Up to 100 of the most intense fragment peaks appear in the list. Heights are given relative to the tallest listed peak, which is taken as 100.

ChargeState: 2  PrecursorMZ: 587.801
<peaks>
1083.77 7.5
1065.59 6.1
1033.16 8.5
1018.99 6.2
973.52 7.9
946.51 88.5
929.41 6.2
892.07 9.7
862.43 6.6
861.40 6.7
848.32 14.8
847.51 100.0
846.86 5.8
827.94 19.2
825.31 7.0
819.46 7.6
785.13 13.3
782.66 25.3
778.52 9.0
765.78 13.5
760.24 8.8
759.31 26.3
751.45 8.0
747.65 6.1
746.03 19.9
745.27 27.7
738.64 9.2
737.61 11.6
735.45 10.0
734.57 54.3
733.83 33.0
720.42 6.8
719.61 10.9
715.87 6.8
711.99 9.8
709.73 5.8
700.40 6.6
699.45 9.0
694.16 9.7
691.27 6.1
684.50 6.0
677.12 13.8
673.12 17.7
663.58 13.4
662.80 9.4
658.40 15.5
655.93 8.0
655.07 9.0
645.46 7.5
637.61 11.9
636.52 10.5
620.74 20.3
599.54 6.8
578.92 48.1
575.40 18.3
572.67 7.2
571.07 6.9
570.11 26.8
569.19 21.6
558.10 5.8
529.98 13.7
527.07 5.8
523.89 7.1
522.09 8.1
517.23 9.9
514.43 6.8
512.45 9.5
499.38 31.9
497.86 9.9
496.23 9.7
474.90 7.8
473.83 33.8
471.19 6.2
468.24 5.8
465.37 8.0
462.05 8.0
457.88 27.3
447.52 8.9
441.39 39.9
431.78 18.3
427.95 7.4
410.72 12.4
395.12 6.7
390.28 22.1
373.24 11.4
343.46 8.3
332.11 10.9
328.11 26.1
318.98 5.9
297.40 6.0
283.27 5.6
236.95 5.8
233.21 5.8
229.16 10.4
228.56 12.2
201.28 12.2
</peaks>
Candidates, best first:
* DIVLNDDGSVK: very strong
Chemical formula: C49H83N13O20 | Matched intensity: 35% | Bonds covered: 4 of 10 | Order not shown by the fragments: D1-I2, N5-D7, G8-K11
What each peak is: a2 (201.28); b2 (229.16); b3 (328.11); y4-17 (373.24); y4 (390.28); b4 (441.39); y9^2+ (473.83); p-18^2+ (578.92); y7 (734.57); y7 isotope (735.45); b8-17 (825.31); y8 (847.51); y8 isotope (848.32); y9 (946.51)

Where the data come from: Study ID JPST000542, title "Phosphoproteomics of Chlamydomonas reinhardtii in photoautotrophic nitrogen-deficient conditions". The sample: organism: Chlamydomonas reinhardtii; material: cells; genotype: wild type; medium: photoautotrophic, nitrogen-deficient, air with 5% CO2. For digestion, trypsin was used. Tandem mass spectra were obtained on LTQ Orbitrap. Fragments were measured at unit resolution, so match them within 0.5 m/z.